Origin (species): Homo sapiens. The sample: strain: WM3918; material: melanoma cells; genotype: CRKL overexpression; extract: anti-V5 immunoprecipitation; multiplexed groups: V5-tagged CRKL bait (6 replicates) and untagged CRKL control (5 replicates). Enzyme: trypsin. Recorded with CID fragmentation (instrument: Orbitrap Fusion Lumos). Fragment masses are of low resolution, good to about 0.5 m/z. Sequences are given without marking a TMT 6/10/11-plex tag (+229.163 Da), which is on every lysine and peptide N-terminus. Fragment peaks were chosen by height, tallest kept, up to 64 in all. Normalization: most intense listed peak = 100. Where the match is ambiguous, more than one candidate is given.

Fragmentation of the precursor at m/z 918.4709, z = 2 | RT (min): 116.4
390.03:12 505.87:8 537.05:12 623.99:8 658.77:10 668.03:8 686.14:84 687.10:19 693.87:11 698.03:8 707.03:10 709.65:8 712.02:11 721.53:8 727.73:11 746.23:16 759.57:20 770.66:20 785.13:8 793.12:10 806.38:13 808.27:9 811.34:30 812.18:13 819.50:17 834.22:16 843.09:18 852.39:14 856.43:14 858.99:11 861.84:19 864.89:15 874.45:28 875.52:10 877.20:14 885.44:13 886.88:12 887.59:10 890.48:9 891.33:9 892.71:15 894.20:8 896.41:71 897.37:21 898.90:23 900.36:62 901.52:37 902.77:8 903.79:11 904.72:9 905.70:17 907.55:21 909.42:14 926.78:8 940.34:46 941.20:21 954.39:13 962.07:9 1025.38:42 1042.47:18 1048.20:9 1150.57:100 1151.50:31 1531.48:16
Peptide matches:
#1 EPELLEPIPYEFM (0.45)
Precursor neutral mass: 1834.927 Da
Marked peaks:
686.14	y5+
687.10	y5+ iso1
811.34	b5+
812.18	b5+ iso1
896.41	y7+
897.37	y7+ iso1
909.42	precursor-H2O++
940.34	b6+
941.20	b6+ iso1
1025.38	y8+
1150.57	b8+
1151.50	b8+ iso1